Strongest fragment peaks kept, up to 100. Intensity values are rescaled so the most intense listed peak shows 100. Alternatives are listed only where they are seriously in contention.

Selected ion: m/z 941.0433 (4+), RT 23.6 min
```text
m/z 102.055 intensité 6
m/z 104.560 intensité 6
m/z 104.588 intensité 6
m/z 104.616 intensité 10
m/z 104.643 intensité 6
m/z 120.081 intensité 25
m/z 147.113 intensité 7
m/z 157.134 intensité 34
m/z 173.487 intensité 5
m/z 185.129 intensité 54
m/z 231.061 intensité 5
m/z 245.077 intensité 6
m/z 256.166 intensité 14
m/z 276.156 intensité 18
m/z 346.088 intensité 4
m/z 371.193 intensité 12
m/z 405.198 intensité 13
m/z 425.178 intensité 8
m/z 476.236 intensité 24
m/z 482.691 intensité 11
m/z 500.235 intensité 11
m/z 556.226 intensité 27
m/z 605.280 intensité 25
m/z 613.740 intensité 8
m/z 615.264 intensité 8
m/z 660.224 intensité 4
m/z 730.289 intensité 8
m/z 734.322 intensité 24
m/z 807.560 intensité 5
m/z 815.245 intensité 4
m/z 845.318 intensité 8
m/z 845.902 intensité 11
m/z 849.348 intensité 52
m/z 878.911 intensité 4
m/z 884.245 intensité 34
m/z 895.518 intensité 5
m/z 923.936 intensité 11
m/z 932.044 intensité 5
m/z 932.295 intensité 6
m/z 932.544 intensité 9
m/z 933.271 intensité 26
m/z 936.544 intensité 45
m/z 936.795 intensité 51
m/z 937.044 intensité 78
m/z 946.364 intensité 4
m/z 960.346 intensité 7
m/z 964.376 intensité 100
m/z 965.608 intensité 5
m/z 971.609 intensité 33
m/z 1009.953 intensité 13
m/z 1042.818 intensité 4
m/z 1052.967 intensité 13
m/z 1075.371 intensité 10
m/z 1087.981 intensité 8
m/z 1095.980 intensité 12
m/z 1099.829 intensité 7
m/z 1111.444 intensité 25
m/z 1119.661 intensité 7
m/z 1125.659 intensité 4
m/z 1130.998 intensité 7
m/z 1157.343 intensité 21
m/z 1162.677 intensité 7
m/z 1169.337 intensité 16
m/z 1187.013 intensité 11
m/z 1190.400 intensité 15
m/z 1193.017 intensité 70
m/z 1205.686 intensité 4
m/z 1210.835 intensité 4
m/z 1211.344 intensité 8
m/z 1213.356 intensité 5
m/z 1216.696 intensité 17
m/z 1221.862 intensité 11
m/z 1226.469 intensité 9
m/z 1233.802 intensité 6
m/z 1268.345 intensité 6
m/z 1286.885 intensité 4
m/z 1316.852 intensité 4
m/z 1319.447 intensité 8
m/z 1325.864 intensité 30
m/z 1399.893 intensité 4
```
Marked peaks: 147.113 y1 | 276.156 y2 | 405.198 y3 | 476.236 y4 | 605.280 y5 | 734.322 y6 | 849.348 y7 | 425.178 y7^2+ | 964.376 y8 | 482.691 y8^2+ | 1111.444 y9 | 556.226 y9^2+ | 1226.469 y10 | 613.740 y10^2+ | 1099.829 y18^2+ | 1157.343 y19^2+ | 1221.862 y20^2+ | 185.129 b2 | 256.166 b3 | 371.193 b4 | 500.235 b5 | 615.264 b6 | 730.289 b7 | 845.318 b8 | 960.346 b9 | 1075.371 b10 | 1190.400 b11 | 1319.447 b12 | 946.364 y8-H2O | 1213.356 y20-NH3^2+ | 157.134 a2 | 936.544 precursor-H2O^4+ | 936.795 precursor-NH3^4+ | 231.061 int. DD | 245.077 int. DE | 346.088 int. DDD | 102.055 imm(E) | 120.081 imm(F) | 937.044 precursor-NH3^4+ isotope
Suggested sequence: LAADEDDDDDDEEDDDEDDDDDDFDDEEAEEK + a calcium ion in place of two protons (+37.947 Da) (site open) (strong)
Protein match: Nucleophosmin (NPM1, P06748); Protein positions: 158-189; Precursor neutral mass: 3760.144 Da

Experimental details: Sampled organism(s): Homo sapiens. Serum-free conditioned medium was reduced, alkylated and trypsin-digested. GAG-glycopeptides were enriched by SAX, desalted, and depolymerised with chondroitinase ABC and/or heparinase II/III. Samples were run by nanoLC C18 on an Orbitrap Fusion in positive mode with stepped-energy HCD (20–40%). Recorded for this sample: strain: SH-SY5Y; material: conditioned culture medium (secretome); genotype: wild type; medium: serum-free RPMI. Proteins were proteolysed with trypsin. Instrument and fragmentation method: Orbitrap Fusion, HCD.